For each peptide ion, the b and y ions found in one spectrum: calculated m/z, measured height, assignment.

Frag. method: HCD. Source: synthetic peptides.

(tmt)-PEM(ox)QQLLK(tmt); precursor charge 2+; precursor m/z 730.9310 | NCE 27
mz 376.28 intens 100 "y1"
mz 456.27 intens 60 "b2"
mz 489.36 intens 39 "y2"
mz 602.44 intens 25 "y3"
mz 603.30 intens 14 "b3"
mz 858.56 intens 13 "y5"
mz 859.42 intens 11 "b5"
mz 972.50 intens 12 "b6"
mz 1005.60 intens 14 "y6"
mz 1085.59 intens 23 "b7"

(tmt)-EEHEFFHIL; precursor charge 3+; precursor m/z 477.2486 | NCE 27
mz 132.10 intens 4 "y1"
mz 245.19 intens 13 "y2"
mz 313.16 intens 20 "b3^2+"
mz 359.21 intens 4 "b1"
mz 377.68 intens 20 "b4^2+"
mz 382.24 intens 5 "y3"
mz 451.22 intens 25 "b5^2+"
mz 471.75 intens 1 "y7^2+"
mz 488.26 intens 16 "b2"
mz 524.75 intens 27 "b6^2+"
mz 529.31 intens 2 "y4"
mz 536.27 intens 1 "y8^2+"
mz 593.28 intens 100 "b7^2+"
mz 625.31 intens 7 "b3"
mz 649.82 intens 4 "b8^2+"
mz 676.38 intens 6 "y5"
mz 754.36 intens 3 "b4"
mz 805.42 intens 5 "y6"
mz 901.43 intens 6 "b5"
mz 1048.49 intens 22 "b6"

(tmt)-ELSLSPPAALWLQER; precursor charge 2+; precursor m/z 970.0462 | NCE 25
mz 672.41 intens 33 "b4"
mz 759.45 intens 100 "b5"
mz 1180.65 intens 100 "y10"
mz 1267.68 intens 33 "y11"

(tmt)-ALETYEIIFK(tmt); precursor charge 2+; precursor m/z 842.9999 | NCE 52
mz 301.21 intens 100 "b1"
mz 376.28 intens 19 "y1"
mz 414.29 intens 39 "b2"
mz 523.34 intens 12 "y2"
mz 543.33 intens 54 "b3"
mz 636.43 intens 4 "y3"
mz 644.38 intens 30 "b4"
mz 807.45 intens 11 "b5"
mz 936.49 intens 11 "b6"

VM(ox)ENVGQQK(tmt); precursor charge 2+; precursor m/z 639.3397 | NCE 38
mz 247.11 intens 21 "b2"
mz 376.15 intens 11 "b3"
mz 376.28 intens 45 "y1"
mz 490.20 intens 14 "b4"
mz 504.33 intens 43 "y2"
mz 632.39 intens 13 "y3"
mz 689.41 intens 100 "y4"
mz 788.48 intens 21 "y5"
mz 902.53 intens 18 "y6"
mz 1031.57 intens 13 "y7"

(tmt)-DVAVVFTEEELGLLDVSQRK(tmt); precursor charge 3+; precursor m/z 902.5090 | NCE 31
mz 266.69 intens 4 "y2^2+"
mz 345.20 intens 50 "b1"
mz 374.24 intens 4 "y4^2+"
mz 376.28 intens 26 "y1"
mz 423.77 intens 76 "y5^2+"
mz 444.27 intens 36 "b2"
mz 481.29 intens 14 "y6^2+"
mz 515.30 intens 68 "b3"
mz 537.83 intens 5 "y7^2+"
mz 594.37 intens 4 "y8^2+"
mz 614.37 intens 100 "b4"
mz 622.88 intens 12 "y9^2+"
mz 660.44 intens 3 "y3"
mz 679.42 intens 17 "y10^2+"
mz 713.44 intens 83 "b5"
mz 743.94 intens 10 "y11^2+"
mz 747.47 intens 10 "y4"
mz 808.46 intens 9 "y12^2+"
mz 846.54 intens 30 "y5"
mz 860.51 intens 30 "b6"
mz 872.99 intens 5 "y13^2+"